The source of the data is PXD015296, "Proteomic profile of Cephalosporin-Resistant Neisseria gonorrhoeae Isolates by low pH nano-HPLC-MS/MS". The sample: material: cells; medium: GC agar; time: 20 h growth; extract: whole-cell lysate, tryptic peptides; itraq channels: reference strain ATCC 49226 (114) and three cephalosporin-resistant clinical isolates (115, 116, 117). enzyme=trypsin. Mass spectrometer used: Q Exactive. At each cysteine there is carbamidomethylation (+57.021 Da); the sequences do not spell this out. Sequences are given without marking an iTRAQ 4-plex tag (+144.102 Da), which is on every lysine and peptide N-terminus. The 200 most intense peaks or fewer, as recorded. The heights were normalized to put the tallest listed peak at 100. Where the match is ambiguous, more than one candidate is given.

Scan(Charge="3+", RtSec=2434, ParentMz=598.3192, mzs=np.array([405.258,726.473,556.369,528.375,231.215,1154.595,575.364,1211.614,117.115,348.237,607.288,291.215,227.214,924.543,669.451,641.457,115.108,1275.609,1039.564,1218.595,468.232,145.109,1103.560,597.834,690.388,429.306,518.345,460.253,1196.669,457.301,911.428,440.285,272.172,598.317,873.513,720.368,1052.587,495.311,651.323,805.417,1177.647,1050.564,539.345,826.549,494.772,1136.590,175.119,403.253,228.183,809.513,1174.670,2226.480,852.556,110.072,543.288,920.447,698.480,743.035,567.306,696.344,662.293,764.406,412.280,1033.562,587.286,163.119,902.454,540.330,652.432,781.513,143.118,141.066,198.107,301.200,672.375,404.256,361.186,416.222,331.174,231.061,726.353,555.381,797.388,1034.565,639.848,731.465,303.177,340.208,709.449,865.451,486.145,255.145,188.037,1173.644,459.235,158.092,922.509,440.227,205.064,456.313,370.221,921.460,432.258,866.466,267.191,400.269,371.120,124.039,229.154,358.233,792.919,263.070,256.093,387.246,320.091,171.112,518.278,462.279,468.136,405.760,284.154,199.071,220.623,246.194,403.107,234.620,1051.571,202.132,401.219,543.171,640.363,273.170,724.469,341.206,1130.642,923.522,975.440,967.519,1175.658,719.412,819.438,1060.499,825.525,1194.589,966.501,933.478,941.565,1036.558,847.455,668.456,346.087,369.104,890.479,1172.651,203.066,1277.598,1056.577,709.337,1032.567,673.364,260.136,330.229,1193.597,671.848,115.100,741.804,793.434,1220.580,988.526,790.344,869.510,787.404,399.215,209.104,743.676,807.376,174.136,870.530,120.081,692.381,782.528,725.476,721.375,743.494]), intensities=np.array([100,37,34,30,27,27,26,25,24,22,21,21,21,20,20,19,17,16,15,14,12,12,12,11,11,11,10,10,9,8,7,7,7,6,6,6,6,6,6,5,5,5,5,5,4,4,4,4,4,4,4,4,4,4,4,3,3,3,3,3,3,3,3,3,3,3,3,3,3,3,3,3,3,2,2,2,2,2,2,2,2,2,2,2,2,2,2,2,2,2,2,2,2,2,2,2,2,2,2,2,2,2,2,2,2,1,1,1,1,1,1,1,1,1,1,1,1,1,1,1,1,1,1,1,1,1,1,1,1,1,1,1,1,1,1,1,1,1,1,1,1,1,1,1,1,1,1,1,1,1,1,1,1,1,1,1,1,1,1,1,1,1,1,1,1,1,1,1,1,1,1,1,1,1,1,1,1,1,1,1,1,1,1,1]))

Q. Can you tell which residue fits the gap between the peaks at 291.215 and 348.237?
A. Observed difference: 57.022. Matching residue: glycine (G). Residue mass: 57.021.

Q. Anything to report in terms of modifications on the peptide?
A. Yes. Reportable: oxidation on M7.

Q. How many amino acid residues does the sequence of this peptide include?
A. Residues: 15.

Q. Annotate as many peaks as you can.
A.
- 291.22: y1 +K
- 348.24: y2 +G
- 405.26: y3 +G
- 518.35: y4 +I
- 575.36: y5 +G
- 690.39: y6 +D
- 805.42: y7 +D
- 920.45: y8 +D
- 358.23: b2 +RG
- 457.30: b3 +V
- 229.15: b3++
- 556.37: b4 +V
- 669.45: b5 +L
- 726.47: b6 +G
- 873.51: b7 +M[Oxidation]
- 988.53: b8 +D
- 494.77: b8++
- 1103.56: b9 +D
- 1218.60: b10 +D
- 1275.61: b11 +G
- 387.25: y3-H2O
- 672.38: y6-H2O
- 673.36: y6-NH3
- 787.40: y7-H2O
- 1060.50: y10-CH4SO
- 341.21: b2-NH3
- 539.35: b4-NH3
- 652.43: b5-NH3
- 709.45: b6-NH3
- 809.51: b7-CH4SO
- 924.54: b8-CH4SO
- 1039.56: b9-CH4SO
- 543.29: b9-H2O++
- 1154.60: b10-CH4SO
- 1211.61: b11-CH4SO
- 429.31: a3
- 528.38: a4
- 641.46: a5
- 698.48: a6
- 598.32: parent+++
- 143.12: internal LG-CO
- 171.11: internal LG
- 203.07: internal DD-CO
- 205.06: internal GM[Oxidation]
- 231.06: internal DD
- 263.07: internal M[Oxidation]D
- 320.09: internal GM[Oxidation]D
- 346.09: internal DDD
- 403.11: internal DDDG
- 145.11: whole tag
- 115.11: reporter ion
- 117.12: reporter ion

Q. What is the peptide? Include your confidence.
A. RGVVLGM[Oxidation]DDDGIGGK
Conf.: secure
Probable second peptide in the scan: GEHVEQTTLSNFQR/3 at m/z 597.30, with y1 175.12, y2 303.18, b2 331.17, b3 468.23, y5 651.32, b5 696.34, y6 764.41, y7 865.45, y8 966.50